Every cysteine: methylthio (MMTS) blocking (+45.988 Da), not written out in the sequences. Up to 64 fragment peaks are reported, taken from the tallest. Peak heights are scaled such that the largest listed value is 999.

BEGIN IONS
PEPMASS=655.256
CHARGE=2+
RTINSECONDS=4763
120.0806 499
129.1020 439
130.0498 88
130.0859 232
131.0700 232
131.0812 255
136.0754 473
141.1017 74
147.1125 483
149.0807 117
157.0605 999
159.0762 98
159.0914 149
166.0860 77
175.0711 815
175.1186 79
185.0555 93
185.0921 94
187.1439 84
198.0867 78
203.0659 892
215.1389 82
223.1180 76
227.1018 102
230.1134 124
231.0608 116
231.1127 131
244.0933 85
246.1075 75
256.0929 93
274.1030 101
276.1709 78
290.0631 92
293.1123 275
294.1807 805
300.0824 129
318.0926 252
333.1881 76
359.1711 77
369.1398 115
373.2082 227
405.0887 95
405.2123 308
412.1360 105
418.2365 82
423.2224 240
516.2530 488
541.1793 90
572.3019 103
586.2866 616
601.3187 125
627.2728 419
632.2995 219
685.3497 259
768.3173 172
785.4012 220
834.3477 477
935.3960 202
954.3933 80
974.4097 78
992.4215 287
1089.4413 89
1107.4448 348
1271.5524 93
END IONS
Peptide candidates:
1. SDDGTCVYEFK - almost certain
Formula: C55H80N12O21S2
Theoretical neutral mass: 1308.5002 Da
Explained intensity: 63%
Bond coverage: 9 of 10
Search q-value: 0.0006
From protein: Ribulose bisphosphate carboxylase/oxygenase activase, chloroplastic (AXG93_3242s1460, A0A176WIP6)
Residues: 467-477
Species: Marchantia polymorpha
Precursor neutral mass: 1308.497 Da
Stretches of unproven order: S1-D2
Assignments: 203.0659 b2, 175.0711 a2, 294.1807 y2, 586.2866 y4, 120.0806 immonium F, 147.1125 y1, 834.3477 y6, 136.0754 immonium Y, 129.1020 y1-H2O, 1107.4448 y9, 405.2123 y3-H2O, 992.4215 y8, 293.1123 int(YE), 685.3497 y5, 131.0812 int(GT-CO), 318.0926 b3, 423.2224 y3, 130.0859 y1-NH3, 935.3960 y7, 300.0824 b3-H2O, 231.0608 int(DD), 412.1360 int(CVY), 274.1030 int(DGT), 159.0762 int(GT), 256.0929 int(DGT-H2O), 185.0555 b2-H2O, 541.1793 int(CVYE), 1089.4413 y9-H2O, 276.1709 y2-H2O, 974.4097 y8-H2O

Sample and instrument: The sample was taken from Marchantia polymorpha. The digesting enzyme was trypsin. Spectra were recorded on Orbitrap Exploris 480 using HCD fragmentation.